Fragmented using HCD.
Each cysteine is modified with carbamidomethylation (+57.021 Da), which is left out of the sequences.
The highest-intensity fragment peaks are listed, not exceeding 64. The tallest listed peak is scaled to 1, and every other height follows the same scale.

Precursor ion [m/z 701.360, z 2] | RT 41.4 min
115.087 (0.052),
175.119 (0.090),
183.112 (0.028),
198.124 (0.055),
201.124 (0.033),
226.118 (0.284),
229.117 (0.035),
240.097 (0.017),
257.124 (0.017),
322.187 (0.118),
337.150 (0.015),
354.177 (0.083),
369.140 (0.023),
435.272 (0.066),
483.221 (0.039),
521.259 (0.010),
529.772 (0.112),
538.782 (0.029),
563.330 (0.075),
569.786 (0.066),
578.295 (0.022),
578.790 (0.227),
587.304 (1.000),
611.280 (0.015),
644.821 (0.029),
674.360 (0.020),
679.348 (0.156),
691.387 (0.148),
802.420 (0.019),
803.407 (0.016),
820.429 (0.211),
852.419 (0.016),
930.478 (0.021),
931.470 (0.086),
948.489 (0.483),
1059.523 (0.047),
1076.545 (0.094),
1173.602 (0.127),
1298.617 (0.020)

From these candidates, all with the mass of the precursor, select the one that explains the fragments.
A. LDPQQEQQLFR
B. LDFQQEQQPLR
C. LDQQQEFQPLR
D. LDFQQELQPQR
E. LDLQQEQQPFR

A; LDPQQEQQLFR. Matching the b and y ions to the spectrum gives 13 for A, 5 for B, 5 for C, 5 for D and 6 for E.

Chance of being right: 99%
Fragment annotation: 175.119 is y1 | 322.187 is y2 | 435.272 is y3 | 563.330 is y4 | 691.387 is y5 | 820.429 is y6 | 948.489 is y7 | 1076.545 is y8 | 538.782 is y8^2+ | 1173.602 is y9 | 587.304 is y9^2+ | 644.821 is y10^2+ | 229.117 is b2 | 674.360 is y5-NH3 | 802.420 is y6-H2O | 803.407 is y6-NH3 | 930.478 is y7-H2O | 931.470 is y7-NH3 | 1059.523 is y8-NH3 | 529.772 is y8-H2O^2+ | 578.295 is y9-H2O^2+ | 578.790 is y9-NH3^2+ | 201.124 is a2 | 198.124 is internal PQ-CO | 226.118 is internal PQ | 257.124 is internal QQ | 354.177 is internal PQQ | 483.221 is internal PQQE | 611.280 is internal PQQEQ